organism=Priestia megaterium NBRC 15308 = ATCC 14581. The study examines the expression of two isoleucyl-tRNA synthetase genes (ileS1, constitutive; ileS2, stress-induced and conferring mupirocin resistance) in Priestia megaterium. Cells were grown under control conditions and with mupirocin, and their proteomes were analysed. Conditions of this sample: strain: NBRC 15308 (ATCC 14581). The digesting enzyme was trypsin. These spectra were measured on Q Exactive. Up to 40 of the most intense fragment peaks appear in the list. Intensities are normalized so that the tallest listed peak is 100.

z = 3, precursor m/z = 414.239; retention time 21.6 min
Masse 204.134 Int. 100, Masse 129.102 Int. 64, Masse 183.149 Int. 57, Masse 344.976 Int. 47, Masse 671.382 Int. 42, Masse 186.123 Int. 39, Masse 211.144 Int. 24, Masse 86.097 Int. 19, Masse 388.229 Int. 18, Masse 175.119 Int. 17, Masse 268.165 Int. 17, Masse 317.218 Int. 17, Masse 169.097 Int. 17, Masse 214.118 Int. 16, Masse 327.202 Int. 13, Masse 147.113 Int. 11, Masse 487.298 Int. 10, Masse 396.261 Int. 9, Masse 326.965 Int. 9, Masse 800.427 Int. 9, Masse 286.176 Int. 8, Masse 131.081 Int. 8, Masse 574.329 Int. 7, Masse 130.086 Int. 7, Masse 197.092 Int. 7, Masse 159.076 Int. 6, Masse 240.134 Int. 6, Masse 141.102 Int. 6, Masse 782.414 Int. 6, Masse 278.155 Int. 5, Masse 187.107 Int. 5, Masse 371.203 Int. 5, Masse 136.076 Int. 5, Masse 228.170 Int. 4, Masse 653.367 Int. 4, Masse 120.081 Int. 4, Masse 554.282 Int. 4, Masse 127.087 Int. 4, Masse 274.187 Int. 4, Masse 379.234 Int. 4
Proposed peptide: VNVKEPSVNVR
Assignment confidence: 0.99
Mods: none
Calculated mass: 1239.6935 Da
Backbone bonds with an ion: 8 of 10
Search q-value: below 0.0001
Protein: Probable tRNA sulfurtransferase (thiI, A0A0B6AMI7)
Residues: 141-151
Protein's organism: Priestia megaterium
Precursor neutral mass: 1239.695 Da
Order not shown by the fragments: V1-N2, V3-K4
Ions assigned: 671.382 y6 | 186.123 a2 | 388.229 y3 | 175.119 y1 | 214.118 b2 | 487.298 y4 | 800.427 y7 | 574.329 y5 | 197.092 b2-NH3 | 782.414 y7-H2O | 371.203 y3-NH3 | 653.367 y6-H2O | 274.187 y2